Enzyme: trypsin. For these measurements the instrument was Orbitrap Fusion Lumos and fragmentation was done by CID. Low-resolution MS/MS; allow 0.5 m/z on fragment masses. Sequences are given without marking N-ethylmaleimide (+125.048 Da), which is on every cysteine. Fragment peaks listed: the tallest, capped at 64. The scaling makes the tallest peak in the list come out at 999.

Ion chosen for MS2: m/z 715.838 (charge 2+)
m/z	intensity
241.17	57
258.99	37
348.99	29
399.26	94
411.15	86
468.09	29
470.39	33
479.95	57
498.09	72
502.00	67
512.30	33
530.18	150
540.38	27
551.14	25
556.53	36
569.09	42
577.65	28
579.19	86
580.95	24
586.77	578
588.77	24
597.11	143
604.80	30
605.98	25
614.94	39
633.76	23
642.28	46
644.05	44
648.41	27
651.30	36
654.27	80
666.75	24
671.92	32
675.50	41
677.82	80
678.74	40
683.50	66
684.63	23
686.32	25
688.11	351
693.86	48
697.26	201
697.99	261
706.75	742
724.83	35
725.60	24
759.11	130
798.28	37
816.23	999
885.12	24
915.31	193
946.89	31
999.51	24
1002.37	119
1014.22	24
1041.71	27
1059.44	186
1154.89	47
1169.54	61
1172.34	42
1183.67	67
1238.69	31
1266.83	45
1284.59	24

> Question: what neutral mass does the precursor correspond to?
Mass (neutral) 1429.661 Da, computed as (m/z − 1.00728) × 2.

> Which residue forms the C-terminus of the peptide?
Arginine (R).

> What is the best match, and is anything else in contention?
EEIGSVGATGMHSR - 0.99

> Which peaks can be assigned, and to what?
b2 258.99; y3 399.26; b4-H2O 411.15; b5-H2O 498.09; y4 530.18; y5-H2O 569.09; y12^2 586.77; b6-H2O 597.11; y13^2 651.30; b7-H2O 654.27; y6 688.11; precursor-H2O^2 706.75; y7 759.11; y8-H2O 798.28; y8 816.23; y9 915.31; y10 1002.37; b11-H2O 1014.22; y11 1059.44; b12 1169.54; y12 1172.34; y13-NH3 1284.59

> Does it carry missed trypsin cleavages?
Zero.